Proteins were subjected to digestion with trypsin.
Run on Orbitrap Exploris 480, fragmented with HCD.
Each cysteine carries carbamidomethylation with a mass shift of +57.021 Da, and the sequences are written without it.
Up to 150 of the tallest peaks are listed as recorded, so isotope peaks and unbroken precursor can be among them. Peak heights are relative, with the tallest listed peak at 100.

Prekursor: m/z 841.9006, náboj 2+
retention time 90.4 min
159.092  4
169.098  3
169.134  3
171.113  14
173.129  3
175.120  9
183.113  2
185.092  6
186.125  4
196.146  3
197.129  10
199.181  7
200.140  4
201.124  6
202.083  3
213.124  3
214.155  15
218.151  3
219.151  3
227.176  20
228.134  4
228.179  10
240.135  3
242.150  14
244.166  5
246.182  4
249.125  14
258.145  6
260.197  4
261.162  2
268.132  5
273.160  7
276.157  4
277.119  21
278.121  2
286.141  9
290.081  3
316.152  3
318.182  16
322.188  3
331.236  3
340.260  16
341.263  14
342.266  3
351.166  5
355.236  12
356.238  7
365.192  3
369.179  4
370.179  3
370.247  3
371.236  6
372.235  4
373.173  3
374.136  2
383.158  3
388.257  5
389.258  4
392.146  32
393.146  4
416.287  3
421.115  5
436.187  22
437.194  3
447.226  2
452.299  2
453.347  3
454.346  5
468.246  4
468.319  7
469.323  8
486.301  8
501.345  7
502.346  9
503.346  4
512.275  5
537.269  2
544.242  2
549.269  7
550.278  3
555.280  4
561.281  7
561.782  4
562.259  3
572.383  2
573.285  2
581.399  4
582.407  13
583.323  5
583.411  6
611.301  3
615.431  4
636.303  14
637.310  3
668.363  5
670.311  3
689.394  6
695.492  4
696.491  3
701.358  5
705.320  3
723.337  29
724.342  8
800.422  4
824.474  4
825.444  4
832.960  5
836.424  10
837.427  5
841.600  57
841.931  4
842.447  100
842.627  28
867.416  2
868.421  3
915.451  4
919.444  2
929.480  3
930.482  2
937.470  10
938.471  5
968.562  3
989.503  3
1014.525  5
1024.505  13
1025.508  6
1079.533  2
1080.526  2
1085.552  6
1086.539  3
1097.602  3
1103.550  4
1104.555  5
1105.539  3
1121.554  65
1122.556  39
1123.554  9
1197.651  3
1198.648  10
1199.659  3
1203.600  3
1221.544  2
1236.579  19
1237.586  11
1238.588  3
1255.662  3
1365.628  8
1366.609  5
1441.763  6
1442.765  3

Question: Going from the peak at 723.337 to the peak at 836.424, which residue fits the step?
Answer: Peak-to-peak difference 113.087; matches leucine or isoleucine (L/I), residue mass 113.084.

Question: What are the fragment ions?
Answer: 276.157 [y(2)], 436.187 [y(3)], 549.269 [y(4)], 636.303 [y(5)], 723.337 [y(6)], 836.424 [y(7)], 937.470 [y(8)], 1024.505 [y(9)], 1121.554 [y(10)], 561.281 [y(10)^2+], 1236.579 [y(11)], 1365.628 [y(12)], 171.113 [b(2)], 318.182 [b(3)], 447.226 [b(4)], 258.145 [y(2)-H2O], 705.320 [y(6)-H2O], 1103.550 [y(10)-H2O], 544.242 [b(5)-H2O], 268.132 [internal PST-H2O], 286.141 [internal PST], 374.136 [internal FED-H2O], 392.146 [internal FED], 393.146 [internal FED iso1], 437.194 [y(3) iso1], 561.782 [y(10)^2+ iso1], 637.310 [y(5) iso1], 724.342 [y(6) iso1], 837.427 [y(7) iso1], 938.471 [y(8) iso1], 1025.508 [y(9) iso1], 1104.555 [y(10)-H2O iso1], 1122.556 [y(10) iso1], 1123.554 [y(10) iso2], 1237.586 [y(11) iso1], 1238.588 [y(11) iso2]

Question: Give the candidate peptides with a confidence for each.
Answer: GLFEDPSTLSSICEK (near certain)

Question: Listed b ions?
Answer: b2, b3 and b4.

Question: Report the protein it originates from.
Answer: Exportin-2 (A0A8R2ANK0), residues 333 to 347.

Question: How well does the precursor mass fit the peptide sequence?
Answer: With a calculated m/z of 841.9007, the error comes to -0.2 ppm.

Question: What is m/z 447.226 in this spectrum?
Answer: m/z 447.226 = b(4); the first 4 residues (GLFE), charge 1+.